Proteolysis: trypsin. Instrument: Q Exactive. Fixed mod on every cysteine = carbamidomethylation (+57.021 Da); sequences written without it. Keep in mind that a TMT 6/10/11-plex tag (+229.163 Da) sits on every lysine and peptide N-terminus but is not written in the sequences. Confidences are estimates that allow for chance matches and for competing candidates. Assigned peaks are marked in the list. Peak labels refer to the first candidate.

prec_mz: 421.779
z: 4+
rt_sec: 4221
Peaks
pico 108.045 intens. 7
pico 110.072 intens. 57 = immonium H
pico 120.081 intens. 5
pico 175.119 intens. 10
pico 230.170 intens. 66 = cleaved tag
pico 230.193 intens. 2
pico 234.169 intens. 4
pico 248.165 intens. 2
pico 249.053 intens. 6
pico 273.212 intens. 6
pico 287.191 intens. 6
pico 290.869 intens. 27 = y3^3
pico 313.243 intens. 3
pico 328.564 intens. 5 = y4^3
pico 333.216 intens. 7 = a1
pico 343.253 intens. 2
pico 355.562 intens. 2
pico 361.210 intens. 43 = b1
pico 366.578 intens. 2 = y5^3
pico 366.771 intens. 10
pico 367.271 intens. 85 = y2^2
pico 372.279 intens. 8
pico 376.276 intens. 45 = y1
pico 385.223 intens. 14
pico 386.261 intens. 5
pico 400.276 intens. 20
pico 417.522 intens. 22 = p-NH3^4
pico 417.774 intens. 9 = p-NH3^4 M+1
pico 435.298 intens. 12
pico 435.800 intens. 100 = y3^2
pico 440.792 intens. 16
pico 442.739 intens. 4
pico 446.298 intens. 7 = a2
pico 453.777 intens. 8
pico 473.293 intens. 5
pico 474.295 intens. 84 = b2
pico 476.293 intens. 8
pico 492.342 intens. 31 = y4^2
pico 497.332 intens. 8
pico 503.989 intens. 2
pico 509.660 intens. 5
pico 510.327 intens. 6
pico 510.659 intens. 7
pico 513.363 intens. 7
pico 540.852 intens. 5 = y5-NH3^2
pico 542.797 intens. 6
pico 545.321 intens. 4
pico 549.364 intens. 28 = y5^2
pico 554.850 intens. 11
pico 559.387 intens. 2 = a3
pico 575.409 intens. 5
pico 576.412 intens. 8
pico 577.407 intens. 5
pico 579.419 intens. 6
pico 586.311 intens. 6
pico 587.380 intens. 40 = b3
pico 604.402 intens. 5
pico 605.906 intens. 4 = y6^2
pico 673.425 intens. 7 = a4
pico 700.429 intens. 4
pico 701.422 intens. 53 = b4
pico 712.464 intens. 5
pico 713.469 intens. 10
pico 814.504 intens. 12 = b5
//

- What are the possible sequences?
  MLLNLHKK (high, 99%)

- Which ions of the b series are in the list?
  b1, b2, b3, b4 and b5.

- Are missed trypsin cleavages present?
  Count: 1. Location: after K7.

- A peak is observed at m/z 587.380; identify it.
  That peak, m/z 587.380, is b3: the first 3 residues (MLL), charge 1+.

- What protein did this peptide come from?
  26S proteasome non-ATPase regulatory subunit 14 (Psmd14, O35593), residues 216 to 223.